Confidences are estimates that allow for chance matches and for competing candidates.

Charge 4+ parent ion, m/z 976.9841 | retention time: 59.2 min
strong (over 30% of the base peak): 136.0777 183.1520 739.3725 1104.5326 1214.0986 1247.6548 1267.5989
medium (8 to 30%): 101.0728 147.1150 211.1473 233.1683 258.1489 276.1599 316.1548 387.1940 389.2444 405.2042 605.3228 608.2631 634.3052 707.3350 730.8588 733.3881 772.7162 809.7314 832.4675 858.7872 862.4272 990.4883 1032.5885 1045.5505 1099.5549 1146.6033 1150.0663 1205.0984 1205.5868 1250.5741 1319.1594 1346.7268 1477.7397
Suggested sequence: GGN(deam)GGLDLADKVVNAIDEHTGTYQPIYDQEQSIEEK
Reliability: low
Other candidates: GGNGGLDLADKVVN(deam)AIDEHTGTYQPIYDQEQSIEEK [very low]
Observed mass: 3903.907 Da
Fragment matches (best match): 147.1150 y1, 276.1599 y2, 405.2042 y3, 605.3228 y5, 733.3881 y6, 862.4272 y7, 990.4883 y8, 1150.0663 b23^2, 1214.0986 b24^2, 809.7314 b24^3, 1319.1594 b26^2, 258.1489 y2-18, 387.1940 y3-18, 1250.5741 y10-18, 730.8588 y12-18^2, 1205.0984 b24-18^2, 1205.5868 b24-17^2, 183.1520 int PI-28, 211.1473 int PI, 101.0728 imm Q, 136.0777 imm Y

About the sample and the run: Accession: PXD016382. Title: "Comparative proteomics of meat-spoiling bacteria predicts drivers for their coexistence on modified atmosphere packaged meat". Protease for the digest: trypsin. Instrument: Q Exactive HF-X, HCD.